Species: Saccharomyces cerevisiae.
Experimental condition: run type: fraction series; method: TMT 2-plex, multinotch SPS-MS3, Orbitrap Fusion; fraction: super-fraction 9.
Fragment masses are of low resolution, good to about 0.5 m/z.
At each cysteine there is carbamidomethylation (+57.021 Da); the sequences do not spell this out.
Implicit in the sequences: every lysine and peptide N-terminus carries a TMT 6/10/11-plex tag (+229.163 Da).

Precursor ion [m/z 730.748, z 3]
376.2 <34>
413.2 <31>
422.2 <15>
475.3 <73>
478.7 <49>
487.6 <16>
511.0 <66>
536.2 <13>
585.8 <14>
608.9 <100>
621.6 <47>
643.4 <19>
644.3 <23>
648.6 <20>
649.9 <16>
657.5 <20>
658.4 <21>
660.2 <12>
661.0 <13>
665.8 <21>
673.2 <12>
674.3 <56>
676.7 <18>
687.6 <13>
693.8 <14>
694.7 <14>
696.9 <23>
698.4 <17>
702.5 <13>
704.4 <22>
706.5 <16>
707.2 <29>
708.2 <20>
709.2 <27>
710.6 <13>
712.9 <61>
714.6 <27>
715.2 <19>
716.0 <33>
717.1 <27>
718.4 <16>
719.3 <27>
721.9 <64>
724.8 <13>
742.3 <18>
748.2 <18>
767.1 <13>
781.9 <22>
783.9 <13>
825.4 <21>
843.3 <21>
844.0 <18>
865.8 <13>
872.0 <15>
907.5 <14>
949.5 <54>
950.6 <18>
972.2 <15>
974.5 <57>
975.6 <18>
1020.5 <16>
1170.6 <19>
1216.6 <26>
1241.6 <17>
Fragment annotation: 376.2 y1+, 413.2 b2-H2O+, 475.3 y2+, 511.0 y7++, 536.2 b8++, 585.8 b9++, 608.9 y9++, 621.6 b10++, 643.4 b4+, 661.0 b11-H2O++, 674.3 y10++, 825.4 b6-H2O+, 949.5 y6+, 950.6 y6+ isotope, 974.5 b7+, 975.6 b7+ isotope, 1020.5 y7+, 1170.6 b9+, 1216.6 y9+, 1241.6 b10+
Proposed peptide: SNVLVTMPVAPTM[Oxidation]EVK, 0.99
PTMs: oxidation on M13 | Share of listed intensity explained: 43% | Backbone bonds with an ion: 8 of 15 | Source protein: Nucleoporin POM152 (POM152, P39685) | Protein's organism: Saccharomyces cerevisiae | Neutral mass: 2189.222 Da